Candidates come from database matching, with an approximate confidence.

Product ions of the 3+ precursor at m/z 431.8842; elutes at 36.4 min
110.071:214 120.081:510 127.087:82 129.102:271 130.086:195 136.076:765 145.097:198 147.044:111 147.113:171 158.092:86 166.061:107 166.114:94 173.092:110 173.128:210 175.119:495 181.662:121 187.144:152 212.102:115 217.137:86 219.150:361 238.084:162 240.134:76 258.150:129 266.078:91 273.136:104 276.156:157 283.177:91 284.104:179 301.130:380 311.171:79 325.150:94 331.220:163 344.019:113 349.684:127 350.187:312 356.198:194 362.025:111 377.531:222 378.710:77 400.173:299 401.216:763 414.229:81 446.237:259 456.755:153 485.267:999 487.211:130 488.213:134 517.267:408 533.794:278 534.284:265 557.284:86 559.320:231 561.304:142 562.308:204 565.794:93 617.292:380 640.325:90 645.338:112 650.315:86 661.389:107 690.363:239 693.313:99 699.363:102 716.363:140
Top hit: YPGGVVM[Oxidation]AGDRR, 0.90
Mods: oxidation on M7
Elemental formula: C54H88N18O17S
Error: +0.9 ppm
Explained intensity: 29%
Source protein: Proteasome subunit beta (prcB, P9WHT9)
Measured neutral mass: 1292.631 Da
Stretches of unproven order: G3-D10
Ion assignments: 136.08 immonium Y | 158.09 y1-NH3 | 166.11 y2^2 | 175.12 y1 | 212.10 internal PGG | 311.17 internal PGGV | 331.22 y2 | 377.53 y11^3 | 485.27 y10-CH4SO^2 | 517.27 y10^2 | 533.79 y11-CH4SO^2 | 557.28 y5-NH3 | 565.79 y11^2

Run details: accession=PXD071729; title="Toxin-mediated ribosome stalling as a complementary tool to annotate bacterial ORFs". The specimen is from Mycobacterium tuberculosis H37Rv. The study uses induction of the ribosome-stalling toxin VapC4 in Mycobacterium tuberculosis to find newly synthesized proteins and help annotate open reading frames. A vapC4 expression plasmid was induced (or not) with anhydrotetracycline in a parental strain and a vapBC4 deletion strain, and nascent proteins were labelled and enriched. Proteolytic enzyme: trypsin. Instrument: Orbitrap Eclipse.